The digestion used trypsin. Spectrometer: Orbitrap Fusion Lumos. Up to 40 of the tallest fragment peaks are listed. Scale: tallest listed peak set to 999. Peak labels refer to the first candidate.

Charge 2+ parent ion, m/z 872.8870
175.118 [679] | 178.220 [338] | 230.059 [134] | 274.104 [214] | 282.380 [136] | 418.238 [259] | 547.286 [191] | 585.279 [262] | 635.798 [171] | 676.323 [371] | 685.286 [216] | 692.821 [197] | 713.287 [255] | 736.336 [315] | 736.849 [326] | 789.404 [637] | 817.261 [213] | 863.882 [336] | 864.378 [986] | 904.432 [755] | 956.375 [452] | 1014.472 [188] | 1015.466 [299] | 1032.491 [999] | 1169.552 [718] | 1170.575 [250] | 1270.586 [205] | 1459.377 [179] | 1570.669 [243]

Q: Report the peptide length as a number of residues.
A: Number of residues: 15.

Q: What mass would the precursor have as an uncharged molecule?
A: 1743.759 Da = 2 × (m/z − 1.00728).

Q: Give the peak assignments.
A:
175.118 y1
418.238 y3
547.286 y4
676.323 y5
789.404 y6
904.432 y7
1032.491 y8
1169.552 y9
585.279 y9^2
1270.586 y10
635.798 y10^2
692.821 y11^2
736.336 y12^2
274.104 b3
713.287 b7
956.375 b9
1570.669 b14
1014.472 y8-H2O
1015.466 y8-NH3
685.286 a7
863.882 parent-H2O^2
864.378 parent-NH3^2

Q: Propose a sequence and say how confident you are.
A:
1. SGESNTHQDIEEKDR	secure, 99%

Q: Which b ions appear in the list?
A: b3, b7, b9 and b14.